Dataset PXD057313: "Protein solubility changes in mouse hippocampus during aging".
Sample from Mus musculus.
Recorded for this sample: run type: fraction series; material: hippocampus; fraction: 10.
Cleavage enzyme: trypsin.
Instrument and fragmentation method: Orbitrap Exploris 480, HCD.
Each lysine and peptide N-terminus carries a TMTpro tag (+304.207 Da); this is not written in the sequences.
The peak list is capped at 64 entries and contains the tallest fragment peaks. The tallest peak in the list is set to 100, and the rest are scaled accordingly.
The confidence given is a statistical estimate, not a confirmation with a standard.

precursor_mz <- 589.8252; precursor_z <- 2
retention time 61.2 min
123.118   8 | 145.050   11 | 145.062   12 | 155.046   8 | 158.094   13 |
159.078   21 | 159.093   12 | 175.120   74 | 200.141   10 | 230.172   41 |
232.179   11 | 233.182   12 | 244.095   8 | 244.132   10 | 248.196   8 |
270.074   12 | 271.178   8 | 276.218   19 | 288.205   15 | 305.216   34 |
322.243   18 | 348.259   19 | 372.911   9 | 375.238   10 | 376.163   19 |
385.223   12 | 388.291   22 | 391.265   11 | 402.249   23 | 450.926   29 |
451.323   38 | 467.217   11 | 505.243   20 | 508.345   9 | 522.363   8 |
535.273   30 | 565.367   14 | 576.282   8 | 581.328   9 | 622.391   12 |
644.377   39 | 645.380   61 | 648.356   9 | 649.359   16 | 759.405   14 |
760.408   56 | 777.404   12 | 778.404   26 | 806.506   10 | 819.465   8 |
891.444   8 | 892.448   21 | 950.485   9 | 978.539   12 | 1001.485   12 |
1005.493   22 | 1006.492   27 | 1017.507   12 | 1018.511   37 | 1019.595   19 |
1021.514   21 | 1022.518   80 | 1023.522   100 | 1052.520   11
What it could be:
1) DDLENIR [98%]
Modifications: only the fixed ones; Theoretical neutral mass: 1177.6264 Da; Mass error: +8.0 ppm; Matched intensity: 22%; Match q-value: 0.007
Peak labels: 175.120 y1; 288.205 y2; 402.249 y3; 644.377 y5; 759.405 y6; 535.273 b2; 648.356 b3; 777.404 b4; 891.444 b5; 158.094 y1-17; 271.178 y2-17; 385.223 y3-17; 305.216 cleaved tag